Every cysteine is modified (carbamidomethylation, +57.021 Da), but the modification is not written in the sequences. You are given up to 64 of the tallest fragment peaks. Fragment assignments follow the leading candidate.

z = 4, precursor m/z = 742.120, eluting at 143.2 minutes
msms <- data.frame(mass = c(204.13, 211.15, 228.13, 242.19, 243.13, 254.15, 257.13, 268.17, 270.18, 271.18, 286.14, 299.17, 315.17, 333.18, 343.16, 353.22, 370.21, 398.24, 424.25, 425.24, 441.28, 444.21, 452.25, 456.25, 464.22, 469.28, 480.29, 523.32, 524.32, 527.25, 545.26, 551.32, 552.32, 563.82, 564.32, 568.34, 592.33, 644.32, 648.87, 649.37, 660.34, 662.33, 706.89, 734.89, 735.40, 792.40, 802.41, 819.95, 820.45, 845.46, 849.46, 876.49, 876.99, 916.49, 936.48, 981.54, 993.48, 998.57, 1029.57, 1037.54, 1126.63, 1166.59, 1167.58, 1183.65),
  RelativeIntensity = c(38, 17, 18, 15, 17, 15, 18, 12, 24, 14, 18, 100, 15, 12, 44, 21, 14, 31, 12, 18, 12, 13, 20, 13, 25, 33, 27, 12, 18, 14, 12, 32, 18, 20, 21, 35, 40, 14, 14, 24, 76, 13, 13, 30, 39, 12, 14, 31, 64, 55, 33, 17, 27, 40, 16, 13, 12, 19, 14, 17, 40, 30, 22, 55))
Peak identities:
480.29  y4
849.46  y8
425.24  y8++
936.48  y9
1037.54  y10
1166.59  y11
660.34  y19+++
Rank 1: GGAPMMTDLIAGQIQMAIETSPSANPHVK, probability 60%
Measured neutral mass: 2964.451 Da

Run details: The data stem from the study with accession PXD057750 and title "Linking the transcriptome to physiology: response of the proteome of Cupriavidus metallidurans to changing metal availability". Sample origin: Cupriavidus metallidurans CH34. Recorded for this sample: medium: Tris-buffered mineral salt medium with sodium gluconate. Digestion: trypsin. MS/MS on Orbitrap Exploris 480, fragmentation by HCD.